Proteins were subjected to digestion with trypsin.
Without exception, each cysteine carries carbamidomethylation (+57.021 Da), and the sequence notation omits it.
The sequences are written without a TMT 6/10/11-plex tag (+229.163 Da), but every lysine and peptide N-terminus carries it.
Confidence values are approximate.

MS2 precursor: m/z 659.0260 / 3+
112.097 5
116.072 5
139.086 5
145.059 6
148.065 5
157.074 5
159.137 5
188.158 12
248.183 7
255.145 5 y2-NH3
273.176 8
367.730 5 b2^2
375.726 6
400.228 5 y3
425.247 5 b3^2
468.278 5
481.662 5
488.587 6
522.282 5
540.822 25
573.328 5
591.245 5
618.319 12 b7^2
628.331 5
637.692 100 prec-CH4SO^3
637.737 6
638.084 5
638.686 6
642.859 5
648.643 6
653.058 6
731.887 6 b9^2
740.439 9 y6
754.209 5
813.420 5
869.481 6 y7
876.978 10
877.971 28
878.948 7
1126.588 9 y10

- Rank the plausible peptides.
  #1 M(+15.99)KDEGAELNLQPR 99%

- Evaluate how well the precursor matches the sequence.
  theoretical_mz=659.0276; error=-2.4 ppm.

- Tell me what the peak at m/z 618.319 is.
  m/z 618.319: b7^2, the first 7 residues (MKDEGAE), charge 2+.

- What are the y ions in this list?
  y3, y6, y7 and y10.